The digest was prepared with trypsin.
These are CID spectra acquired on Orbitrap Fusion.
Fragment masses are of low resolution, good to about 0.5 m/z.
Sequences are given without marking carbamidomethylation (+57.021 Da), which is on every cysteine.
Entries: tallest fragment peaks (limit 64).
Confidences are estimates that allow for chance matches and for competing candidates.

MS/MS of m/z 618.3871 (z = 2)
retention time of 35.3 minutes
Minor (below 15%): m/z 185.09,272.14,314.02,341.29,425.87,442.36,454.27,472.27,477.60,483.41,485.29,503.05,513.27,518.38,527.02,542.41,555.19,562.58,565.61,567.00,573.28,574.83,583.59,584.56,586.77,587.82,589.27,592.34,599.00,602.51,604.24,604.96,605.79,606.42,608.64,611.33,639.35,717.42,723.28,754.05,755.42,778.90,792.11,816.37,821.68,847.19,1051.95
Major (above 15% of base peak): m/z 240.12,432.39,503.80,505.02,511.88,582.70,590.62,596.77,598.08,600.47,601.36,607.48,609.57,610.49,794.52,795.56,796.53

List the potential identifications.
LAEKPALLQPR [0.95]

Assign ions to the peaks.
794.52 [y7], 795.56 [y7 M+1], 610.49 [b6], 609.57 [prec-18^2], 442.36 [b4], 314.02 [y5^2 or b3], 513.27 [y4], 185.09 [b2], 592.34 [b6-18], 272.14 [y2]

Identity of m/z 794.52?
Identity of m/z 794.52: y7 - the last 7 residues (PALLQPR), charge 1+.

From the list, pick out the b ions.
b2, b4 and b6.

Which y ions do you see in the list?
y2, y4 and y7.